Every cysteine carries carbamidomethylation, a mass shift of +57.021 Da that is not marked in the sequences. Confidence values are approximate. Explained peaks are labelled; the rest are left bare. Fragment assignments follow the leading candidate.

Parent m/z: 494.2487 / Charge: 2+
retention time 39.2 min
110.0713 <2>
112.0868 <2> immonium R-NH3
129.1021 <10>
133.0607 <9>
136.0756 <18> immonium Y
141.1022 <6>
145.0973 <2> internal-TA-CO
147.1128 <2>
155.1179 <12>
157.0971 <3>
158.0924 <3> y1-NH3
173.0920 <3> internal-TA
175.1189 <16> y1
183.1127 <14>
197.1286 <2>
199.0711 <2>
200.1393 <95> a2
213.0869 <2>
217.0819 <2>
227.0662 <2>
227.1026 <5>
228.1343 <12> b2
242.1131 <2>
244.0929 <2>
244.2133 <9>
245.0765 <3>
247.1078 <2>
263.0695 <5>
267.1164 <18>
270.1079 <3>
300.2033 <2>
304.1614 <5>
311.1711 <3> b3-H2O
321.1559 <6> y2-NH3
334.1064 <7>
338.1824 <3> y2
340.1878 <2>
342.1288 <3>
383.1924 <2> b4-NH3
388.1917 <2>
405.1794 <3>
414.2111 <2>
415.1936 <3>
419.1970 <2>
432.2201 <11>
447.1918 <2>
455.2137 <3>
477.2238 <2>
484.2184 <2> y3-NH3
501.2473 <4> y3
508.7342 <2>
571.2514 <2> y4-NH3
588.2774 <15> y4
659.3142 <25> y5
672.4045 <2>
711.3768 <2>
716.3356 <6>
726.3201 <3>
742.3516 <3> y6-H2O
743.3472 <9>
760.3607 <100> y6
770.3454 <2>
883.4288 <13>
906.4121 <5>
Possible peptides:
* NITASYYR, 0.99
Modified residues: none | Formula: C44H66N12O14 | Backbone bonds with an ion: 6 of 7 | Neutral mass: 986.483 Da | Stretches of unproven order: N1-I2

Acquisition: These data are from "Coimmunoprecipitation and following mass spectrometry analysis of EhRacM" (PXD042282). Sample species: Entamoeba histolytica HM-1:IMSS. The digesting enzyme was trypsin. What were the spectra measured on? Orbitrap Fusion Lumos.